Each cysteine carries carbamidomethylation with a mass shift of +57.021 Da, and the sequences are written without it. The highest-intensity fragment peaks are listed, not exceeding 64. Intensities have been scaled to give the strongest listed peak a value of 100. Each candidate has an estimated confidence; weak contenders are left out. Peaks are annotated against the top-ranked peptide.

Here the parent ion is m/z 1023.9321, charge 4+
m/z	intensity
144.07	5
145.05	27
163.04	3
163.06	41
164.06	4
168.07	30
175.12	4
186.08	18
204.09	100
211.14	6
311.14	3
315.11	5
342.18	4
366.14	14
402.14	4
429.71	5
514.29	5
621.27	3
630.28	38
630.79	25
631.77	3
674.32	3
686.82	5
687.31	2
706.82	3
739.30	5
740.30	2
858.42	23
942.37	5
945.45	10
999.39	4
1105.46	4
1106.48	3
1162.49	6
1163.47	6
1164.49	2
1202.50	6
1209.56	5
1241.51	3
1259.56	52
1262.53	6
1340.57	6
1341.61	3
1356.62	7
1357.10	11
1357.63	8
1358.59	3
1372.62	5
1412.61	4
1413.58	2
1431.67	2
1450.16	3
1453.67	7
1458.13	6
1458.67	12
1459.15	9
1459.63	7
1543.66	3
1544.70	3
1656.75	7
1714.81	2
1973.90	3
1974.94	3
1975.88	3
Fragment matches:
HexNAc fragment: 144.07
HexNAc-2H2O: 168.07
y1+: 175.12
HexNAc-H2O: 186.08
HexNAc: 204.09
internal-PL: 211.14
internal-PGC: 315.11
internal-PLM: 342.18
HexHexNAc: 366.14
y7++: 429.71
y4+: 514.29
y11-H2O++: 621.27
y11++: 630.28
y5+: 674.32
y12++: 686.82
b6+: 739.30
y7+: 858.42
y8+: 945.45
y9+: 1105.46
y10+: 1162.49
b10+: 1209.56
y11+: 1259.56
Y0++: 1356.62
y12+: 1372.62
b12+: 1453.67
Y1++: 1458.13
y17+: 1973.90
Sequence: N[Glycan:HexNAc2Hex6]ETQHEPYPLMLPGCSPSCPLER via the M+2 peak (confidence 90%)
Elemental formula: C167H264N34O78S3; Calculated mass: 4089.6899 Da; Neutral mass: 4091.699 Da (M+2 peak)

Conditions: Material from Homo sapiens was analysed. Sample conditions: material: spermatozoa; clinical group: healthy normozoospermic fertile. Protein cleavage by trypsin. Spectra were acquired on Q Exactive HF.